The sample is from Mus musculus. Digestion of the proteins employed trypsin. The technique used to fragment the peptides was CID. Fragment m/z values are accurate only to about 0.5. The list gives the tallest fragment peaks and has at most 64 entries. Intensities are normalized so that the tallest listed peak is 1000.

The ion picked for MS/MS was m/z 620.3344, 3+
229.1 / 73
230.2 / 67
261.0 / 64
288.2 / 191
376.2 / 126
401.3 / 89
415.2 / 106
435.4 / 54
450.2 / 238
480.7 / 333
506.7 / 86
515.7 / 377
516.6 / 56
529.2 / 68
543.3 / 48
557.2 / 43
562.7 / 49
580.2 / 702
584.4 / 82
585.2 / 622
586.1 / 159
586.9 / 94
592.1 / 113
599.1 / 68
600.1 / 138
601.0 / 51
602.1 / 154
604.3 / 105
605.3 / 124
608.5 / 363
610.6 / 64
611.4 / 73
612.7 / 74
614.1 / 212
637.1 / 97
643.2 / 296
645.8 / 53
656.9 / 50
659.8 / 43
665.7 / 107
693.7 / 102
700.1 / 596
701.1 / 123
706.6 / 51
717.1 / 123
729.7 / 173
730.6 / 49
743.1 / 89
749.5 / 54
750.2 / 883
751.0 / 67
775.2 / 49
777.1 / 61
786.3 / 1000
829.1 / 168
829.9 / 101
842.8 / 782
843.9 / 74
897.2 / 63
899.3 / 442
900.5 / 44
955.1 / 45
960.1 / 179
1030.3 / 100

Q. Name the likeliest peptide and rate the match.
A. (+229.16)-VEVDGGIMEGGGQILR (high)

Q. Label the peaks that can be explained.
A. 786.3 b6 or b14²⁺; 842.8 b15²⁺; 580.2 b9²⁺; 585.2 y12-H2O²⁺; 700.1 y7; 899.3 b7; 515.7 b8²⁺; 608.5 b10²⁺; 480.7 y9²⁺; 643.2 y6; 450.2 b7²⁺; 288.2 y2; 960.1 y9; 729.7 b13²⁺; 829.1 y8; 701.1 y7 iso1; 665.7 b12²⁺; 415.2 y8²⁺; 829.9 y8 iso1; 1030.3 b8; 637.1 b11²⁺; 401.3 y3; 506.7 b8-H2O²⁺; 557.2 b3

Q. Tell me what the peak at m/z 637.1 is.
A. The ion observed at m/z 637.1 is b11²⁺. It represents the first 11 residues (VEVDGGIMEGG), charge 2+.